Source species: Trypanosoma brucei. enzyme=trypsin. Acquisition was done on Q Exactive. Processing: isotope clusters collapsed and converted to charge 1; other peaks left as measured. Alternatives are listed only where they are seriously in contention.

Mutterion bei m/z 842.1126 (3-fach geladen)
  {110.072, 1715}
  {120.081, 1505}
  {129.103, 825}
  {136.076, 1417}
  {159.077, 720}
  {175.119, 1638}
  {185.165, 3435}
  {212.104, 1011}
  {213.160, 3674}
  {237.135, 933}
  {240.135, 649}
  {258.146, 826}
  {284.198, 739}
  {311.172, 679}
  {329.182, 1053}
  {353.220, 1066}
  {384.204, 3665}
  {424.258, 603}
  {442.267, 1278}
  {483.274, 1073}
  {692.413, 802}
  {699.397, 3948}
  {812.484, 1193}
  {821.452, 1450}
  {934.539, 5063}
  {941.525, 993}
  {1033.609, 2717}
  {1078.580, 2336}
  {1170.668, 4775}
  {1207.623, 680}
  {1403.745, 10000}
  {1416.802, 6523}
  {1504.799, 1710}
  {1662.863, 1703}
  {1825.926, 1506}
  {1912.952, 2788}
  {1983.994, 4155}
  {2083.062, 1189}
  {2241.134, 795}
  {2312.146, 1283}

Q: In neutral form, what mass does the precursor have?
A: First m/z − 1.00728, then × 3: 2523.316 Da.

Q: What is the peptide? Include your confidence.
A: VLASAVASYSATPVEHELPIQWR
Certainty: 99%
Alternatives: n/a

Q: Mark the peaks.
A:
Imm-H	110.07
Imm-Y	136.08
internal AS	159.08
y1	175.12
a2	185.17
b2	213.16
internal SAV-H2O	240.14
internal SAV	258.15
b3	284.20
internal ASAV	329.18
b4-H2O	353.22
b5-H2O	424.26
b5	442.27
y6	812.48
y7	941.53
y8	1078.58
y9	1207.62
y11	1403.75
y12	1504.80
y14	1662.86
b18	1825.93
y16	1912.95
y17	1983.99
y18	2083.06
y20	2241.13